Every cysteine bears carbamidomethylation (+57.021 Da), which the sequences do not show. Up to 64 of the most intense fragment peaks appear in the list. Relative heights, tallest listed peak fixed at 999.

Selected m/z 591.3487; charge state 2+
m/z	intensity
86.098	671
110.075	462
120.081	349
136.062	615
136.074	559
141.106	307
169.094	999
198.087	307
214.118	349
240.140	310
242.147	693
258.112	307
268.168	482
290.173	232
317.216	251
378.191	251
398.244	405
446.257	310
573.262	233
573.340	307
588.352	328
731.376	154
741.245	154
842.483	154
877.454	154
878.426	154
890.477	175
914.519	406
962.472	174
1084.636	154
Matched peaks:
y3	317.216
y4	446.257
y10	914.519
y12	1084.636
b2	169.094
b3	268.168
internal AAA	214.118
internal AVA	242.147
immonium L/I	86.098
Putative peptide: PAVAAALAAEGLK (75%); or something unlisted (25%)
Neutral mass: 1180.683 Da

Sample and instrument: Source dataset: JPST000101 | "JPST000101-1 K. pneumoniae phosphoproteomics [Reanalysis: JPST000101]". Sample: Klebsiella pneumoniae. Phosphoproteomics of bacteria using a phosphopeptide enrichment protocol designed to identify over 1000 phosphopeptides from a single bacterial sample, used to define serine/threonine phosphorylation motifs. The sample: extract: phosphopeptide enrichment. Protease used: trypsin. MS/MS acquired on TripleTOF 5600.